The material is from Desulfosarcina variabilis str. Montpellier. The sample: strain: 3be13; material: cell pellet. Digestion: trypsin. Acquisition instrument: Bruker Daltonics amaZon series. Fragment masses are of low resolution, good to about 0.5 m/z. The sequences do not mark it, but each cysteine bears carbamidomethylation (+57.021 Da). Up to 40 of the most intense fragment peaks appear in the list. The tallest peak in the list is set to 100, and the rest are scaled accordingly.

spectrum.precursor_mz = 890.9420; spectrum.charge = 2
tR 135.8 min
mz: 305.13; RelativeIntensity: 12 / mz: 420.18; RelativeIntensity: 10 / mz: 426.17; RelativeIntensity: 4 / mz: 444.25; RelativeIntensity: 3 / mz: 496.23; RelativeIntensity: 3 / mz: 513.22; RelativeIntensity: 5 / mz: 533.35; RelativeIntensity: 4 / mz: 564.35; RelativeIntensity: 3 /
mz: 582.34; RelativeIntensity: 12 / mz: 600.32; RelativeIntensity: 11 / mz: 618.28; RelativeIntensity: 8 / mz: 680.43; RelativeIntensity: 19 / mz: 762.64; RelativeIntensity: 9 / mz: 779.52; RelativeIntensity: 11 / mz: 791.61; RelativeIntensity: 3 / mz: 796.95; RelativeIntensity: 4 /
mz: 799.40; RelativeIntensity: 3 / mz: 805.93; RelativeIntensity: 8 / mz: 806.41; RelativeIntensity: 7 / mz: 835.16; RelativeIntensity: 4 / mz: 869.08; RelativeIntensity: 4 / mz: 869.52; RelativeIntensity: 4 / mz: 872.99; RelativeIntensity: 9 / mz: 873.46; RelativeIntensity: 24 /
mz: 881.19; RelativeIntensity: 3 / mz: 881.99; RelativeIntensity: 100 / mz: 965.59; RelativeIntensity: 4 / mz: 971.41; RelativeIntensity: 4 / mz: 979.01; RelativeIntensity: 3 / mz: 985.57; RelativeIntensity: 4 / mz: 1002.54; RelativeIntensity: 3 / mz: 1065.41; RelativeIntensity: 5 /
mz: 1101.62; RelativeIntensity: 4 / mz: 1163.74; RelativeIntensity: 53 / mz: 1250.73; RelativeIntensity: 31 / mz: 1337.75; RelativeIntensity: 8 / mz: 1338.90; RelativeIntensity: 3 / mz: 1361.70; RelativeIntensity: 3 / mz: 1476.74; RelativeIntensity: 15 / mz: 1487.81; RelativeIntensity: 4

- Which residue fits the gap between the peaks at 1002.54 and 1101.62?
  The distance between the peaks is 99.08, which fits the residue mass of valine (V), 99.07.

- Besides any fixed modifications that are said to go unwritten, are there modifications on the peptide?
  No, nothing to report.

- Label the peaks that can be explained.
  [(305.13, "y3"), (420.18, "y4"), (426.17, "b4-H2O"), (444.25, "b4"), (513.22, "b5-H2O"), (533.35, "y5"), (582.34, "y11^2"), (600.32, "b6-H2O"), (618.28, "b6"), (680.43, "y6"), (762.64, "y14^2"), (779.52, "y7"), (796.95, "y15-H2O^2"), (799.40, "b8-NH3"), (805.93, "y15^2"), (873.46, "b9"), (881.99, "parent-H2O^2"), (965.59, "y9"), (1002.54, "b10"), (1101.62, "b11"), (1163.74, "y11"), (1250.73, "y12"), (1337.75, "y13"), (1338.90, "y13+i"), (1361.70, "b13"), (1476.74, "b14")]

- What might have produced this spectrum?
  LGSWSSPTGEVFLDGTK
Estimated confidence: 0.99
Also possible: none found

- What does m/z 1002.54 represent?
  At m/z 1002.54: b10, corresponding to the first 10 residues (LGSWSSPTGE), charge 1+.

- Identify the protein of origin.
  Acyl-CoA dehydrogenase (acdB_3, A0A5K8A1H6, Desulfosarcina ovata), residues 203 to 219.